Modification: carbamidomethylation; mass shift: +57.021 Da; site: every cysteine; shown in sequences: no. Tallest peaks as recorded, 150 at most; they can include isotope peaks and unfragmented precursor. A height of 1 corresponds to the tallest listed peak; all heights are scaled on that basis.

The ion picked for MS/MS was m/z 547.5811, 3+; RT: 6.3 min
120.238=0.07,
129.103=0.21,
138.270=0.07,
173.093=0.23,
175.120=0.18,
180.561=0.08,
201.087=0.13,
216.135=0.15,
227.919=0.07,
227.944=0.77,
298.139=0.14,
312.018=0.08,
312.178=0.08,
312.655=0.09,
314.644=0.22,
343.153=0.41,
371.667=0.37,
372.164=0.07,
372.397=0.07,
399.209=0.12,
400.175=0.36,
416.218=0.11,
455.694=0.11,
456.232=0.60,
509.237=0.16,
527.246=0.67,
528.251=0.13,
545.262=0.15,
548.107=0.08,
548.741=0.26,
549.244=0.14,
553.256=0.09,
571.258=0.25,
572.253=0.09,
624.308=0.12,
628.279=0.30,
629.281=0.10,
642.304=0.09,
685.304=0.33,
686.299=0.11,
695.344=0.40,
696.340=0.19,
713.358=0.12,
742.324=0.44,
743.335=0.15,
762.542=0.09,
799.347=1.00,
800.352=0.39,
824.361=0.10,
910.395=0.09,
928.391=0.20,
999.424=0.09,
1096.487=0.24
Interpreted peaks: 175.12 -> y1; 312.18 -> y2; 399.21 -> y3; 456.23 -> y4; 571.26 -> y5; 628.28 -> y6; 314.64 -> y6^2; 685.30 -> y7; 343.15 -> y7^2; 742.32 -> y8; 371.67 -> y8^2; 799.35 -> y9; 400.18 -> y9^2; 928.39 -> y10; 999.42 -> y11; 1096.49 -> y12; 201.09 -> b2; 416.22 -> b4; 545.26 -> b5; 642.30 -> b6; 713.36 -> b7; 553.26 -> y5-H2O; 455.69 -> y10-H2O^2; 527.25 -> b5-H2O; 624.31 -> b6-H2O; 312.66 -> b6-H2O^2; 695.34 -> b7-H2O; 173.09 -> a2; 216.14 -> internal SK; 298.14 -> internal EPA; 528.25 -> b5-H2O isotope; 629.28 -> y6 isotope; 800.35 -> y9 isotope
Sequence: EASKEPAEGGGGDGSHR
Match confidence: near certain
Molecular formula: C64H101N23O28 | Theoretical neutral mass: 1639.7186 Da | Precursor mass error: +1.7 ppm | Matched intensity: 74% | Bond coverage: 14 of 16 | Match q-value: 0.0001 | Source protein: Synaptic vesicle membrane protein VAT-1 homolog-like (VAT1L, A0A0N8ESL4) | Position in protein: 19-35 | Taxon: Heterocephalus glaber | Observed mass: 1639.721 Da

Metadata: Species listed for the study: Mus musculus and Heterocephalus glaber. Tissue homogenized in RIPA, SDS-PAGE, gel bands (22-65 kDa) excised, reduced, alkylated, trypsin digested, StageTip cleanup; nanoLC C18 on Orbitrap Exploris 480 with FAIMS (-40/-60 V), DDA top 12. The sample: extract: in-gel tryptic digest. The peptides result from digestion with trypsin. The measurements used Orbitrap Exploris 480 as the mass spectrometer and HCD for fragmentation.